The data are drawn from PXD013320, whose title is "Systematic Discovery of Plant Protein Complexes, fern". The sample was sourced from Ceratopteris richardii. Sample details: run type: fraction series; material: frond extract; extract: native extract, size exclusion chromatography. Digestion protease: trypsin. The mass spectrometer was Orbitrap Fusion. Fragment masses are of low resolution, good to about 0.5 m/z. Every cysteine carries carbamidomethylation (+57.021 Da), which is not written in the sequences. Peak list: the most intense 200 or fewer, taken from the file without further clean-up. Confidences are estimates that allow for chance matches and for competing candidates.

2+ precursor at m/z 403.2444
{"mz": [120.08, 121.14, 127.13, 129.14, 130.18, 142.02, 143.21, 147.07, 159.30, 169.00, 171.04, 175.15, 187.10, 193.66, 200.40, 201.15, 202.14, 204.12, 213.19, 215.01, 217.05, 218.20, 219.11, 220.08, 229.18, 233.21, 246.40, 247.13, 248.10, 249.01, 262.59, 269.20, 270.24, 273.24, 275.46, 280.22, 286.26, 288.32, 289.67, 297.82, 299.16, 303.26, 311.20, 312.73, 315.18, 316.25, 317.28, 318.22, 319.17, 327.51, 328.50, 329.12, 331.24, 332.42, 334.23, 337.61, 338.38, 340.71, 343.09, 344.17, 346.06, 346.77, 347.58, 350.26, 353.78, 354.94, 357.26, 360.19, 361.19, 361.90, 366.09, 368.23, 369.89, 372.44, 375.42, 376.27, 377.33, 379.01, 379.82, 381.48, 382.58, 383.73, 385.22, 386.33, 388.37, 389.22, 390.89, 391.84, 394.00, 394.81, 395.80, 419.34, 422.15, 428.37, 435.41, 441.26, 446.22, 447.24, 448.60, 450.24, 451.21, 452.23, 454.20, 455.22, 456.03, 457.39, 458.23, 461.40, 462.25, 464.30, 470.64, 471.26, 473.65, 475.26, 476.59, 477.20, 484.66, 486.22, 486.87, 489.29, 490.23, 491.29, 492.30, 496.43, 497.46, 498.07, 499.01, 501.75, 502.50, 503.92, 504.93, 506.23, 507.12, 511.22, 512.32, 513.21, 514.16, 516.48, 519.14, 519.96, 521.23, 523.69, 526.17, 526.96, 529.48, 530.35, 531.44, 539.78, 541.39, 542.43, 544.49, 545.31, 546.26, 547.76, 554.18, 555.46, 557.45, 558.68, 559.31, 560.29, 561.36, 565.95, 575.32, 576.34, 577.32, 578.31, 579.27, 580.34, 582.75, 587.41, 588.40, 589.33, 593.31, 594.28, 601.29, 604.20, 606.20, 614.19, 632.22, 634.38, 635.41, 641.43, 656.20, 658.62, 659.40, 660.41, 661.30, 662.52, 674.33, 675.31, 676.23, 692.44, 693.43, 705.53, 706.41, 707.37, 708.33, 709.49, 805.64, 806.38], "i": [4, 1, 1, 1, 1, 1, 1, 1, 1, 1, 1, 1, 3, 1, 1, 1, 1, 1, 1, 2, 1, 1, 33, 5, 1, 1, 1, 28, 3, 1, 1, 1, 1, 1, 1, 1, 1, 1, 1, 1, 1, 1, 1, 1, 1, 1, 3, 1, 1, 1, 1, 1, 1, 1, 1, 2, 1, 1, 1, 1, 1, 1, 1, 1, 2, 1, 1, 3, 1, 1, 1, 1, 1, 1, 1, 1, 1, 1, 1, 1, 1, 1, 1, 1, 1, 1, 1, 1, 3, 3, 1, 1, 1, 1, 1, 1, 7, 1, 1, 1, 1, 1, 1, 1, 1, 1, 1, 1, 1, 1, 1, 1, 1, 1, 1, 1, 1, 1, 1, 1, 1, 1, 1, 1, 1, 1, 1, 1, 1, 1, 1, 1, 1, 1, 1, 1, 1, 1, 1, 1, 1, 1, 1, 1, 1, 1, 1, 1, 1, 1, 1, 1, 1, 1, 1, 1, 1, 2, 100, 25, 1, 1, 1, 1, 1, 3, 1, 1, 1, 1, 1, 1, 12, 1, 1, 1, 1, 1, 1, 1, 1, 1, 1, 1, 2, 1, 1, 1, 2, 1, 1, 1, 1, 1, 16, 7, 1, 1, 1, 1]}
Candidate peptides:
  VFLEVAK (high, 99%)
Formula: C39H64N8O10
Intensity explained: 70%
Species: Ceratopteris richardii
Peak labels: imm. F = 120.08; a2 = 219.11; b2 = 247.13; y3 = 317.28; b3 = 360.19; b3 iso1 = 361.19; y4 = 446.22; y4 iso1 = 447.24; y5 = 559.31; y5 iso1 = 560.29; y6 = 706.41; y6 iso1 = 707.37